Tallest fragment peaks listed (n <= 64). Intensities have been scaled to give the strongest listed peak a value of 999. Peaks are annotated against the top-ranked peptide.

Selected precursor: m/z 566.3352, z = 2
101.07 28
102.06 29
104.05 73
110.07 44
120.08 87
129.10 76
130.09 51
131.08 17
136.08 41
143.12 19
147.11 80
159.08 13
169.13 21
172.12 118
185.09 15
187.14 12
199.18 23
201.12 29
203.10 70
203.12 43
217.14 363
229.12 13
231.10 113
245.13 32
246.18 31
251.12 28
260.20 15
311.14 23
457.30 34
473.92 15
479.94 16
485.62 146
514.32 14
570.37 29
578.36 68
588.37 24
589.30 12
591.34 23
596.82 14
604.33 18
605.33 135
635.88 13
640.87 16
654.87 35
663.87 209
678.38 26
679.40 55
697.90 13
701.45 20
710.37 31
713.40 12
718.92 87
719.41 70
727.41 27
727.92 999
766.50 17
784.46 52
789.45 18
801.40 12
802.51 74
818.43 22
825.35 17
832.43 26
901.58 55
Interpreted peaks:
mz,ion
147.11,y1
260.20,y2
588.37,y5
701.45,y6
802.51,y7
901.58,y8
231.10,b2
129.10,y1-H2O
130.09,y1-NH3
203.10,a2
102.06,imm E
Candidate sequences:
  TEVTITNLIK, fairly confident
Elemental formula: C50H90N12O17
Calculated monoisotopic mass: 1130.6547 Da
Precursor mass error: +1.0 ppm
Organism: Mus musculus

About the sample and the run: The sample under study is from Mus musculus. Sample details: strain: C57BL/10J; extract: SDS lysate, MED FASP LysC and trypsin digest. For digestion, trypsin was used. Run on Q Exactive HF, fragmented with HCD.